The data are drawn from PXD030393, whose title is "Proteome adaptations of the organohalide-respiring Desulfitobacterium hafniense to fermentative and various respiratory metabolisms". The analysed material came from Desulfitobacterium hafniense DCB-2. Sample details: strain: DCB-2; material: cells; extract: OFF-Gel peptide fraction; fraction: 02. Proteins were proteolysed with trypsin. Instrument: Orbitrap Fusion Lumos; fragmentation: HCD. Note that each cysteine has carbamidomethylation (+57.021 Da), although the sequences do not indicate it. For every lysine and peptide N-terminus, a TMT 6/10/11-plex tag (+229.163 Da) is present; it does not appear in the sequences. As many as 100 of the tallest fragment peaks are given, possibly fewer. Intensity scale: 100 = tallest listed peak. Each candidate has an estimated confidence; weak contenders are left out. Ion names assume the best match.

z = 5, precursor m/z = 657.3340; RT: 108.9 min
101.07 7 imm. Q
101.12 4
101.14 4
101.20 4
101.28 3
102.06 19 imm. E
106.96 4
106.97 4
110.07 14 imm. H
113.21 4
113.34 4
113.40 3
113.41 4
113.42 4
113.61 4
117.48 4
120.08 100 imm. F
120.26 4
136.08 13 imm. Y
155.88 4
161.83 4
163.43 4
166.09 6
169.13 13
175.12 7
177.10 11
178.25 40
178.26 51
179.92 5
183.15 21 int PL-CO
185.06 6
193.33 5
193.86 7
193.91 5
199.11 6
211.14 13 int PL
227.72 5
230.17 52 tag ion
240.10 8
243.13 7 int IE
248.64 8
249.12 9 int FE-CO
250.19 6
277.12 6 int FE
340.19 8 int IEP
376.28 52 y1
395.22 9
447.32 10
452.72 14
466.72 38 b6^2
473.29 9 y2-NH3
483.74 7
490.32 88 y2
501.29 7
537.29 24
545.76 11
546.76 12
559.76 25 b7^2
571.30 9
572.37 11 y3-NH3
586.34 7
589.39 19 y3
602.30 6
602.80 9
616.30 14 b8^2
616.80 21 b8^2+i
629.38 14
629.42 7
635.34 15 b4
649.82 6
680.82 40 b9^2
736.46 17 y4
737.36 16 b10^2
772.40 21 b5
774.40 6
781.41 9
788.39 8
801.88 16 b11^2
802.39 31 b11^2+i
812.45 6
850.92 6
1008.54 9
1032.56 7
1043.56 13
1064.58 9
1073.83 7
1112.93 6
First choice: GQYGHCWIEIEPLEQGSGFEFVNK, probability 99%
Mods: only the fixed ones; Formula: C144[13C]8H222N34[15N]2O43S; Monoisotopic mass: 3281.6221 Da; Matched intensity: 59%; Source protein: Elongation factor G (fusA, B8G1W3); Residues: 503-526; Stretches of unproven order: G1-G4, P12-E20